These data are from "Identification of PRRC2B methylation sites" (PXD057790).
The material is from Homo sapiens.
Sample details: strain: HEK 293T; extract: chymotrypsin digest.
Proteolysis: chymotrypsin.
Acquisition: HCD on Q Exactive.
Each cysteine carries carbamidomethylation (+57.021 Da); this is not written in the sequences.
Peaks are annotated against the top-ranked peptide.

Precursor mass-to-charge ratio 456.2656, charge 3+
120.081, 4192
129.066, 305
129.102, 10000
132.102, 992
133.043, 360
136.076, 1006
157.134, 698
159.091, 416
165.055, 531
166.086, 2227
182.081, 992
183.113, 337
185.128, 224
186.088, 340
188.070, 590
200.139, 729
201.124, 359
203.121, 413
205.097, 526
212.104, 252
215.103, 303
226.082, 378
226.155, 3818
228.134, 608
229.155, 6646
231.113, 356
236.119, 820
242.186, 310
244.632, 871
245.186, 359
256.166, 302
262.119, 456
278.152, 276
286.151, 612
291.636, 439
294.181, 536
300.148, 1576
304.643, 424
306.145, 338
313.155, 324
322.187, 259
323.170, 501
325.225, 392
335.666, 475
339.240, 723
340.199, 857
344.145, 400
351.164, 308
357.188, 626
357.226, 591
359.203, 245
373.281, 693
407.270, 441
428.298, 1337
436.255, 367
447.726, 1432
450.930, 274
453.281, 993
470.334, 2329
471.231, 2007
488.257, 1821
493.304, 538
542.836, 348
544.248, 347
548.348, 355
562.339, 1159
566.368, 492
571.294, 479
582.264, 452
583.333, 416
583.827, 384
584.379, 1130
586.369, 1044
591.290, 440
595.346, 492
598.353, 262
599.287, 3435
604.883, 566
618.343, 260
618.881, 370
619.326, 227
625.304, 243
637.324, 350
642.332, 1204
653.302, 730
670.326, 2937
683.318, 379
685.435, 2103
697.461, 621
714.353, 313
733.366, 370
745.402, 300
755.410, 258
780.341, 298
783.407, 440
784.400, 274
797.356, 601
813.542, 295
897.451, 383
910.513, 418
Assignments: 132.102: y1; 245.186: y2; 373.281: y3; 470.334: y4; 584.379: y5; 697.461: y6; 286.151: b2; 357.188: b3; 471.231: b4; 236.119: b4^2; 599.287: b5; 300.148: b5^2; 670.326: b6; 335.666: b6^2; 783.407: b7; 897.451: b8; 618.343: b11^2; 582.264: b5-NH3; 291.636: b5-NH3^2; 653.302: b6-NH3; 571.294: a5; 642.332: a6; 339.240: int. PKL; 340.199: int. NPK; 453.281: int. INPK
Leading candidate: REANQAINPKLL, 99%
Modifications: none
Chemical formula: C59H103N19O18
Bond coverage: 10 of 11
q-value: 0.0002
Species: Homo sapiens
Measured neutral mass: 1365.775 Da
Residues whose order the peaks leave open: R1-E2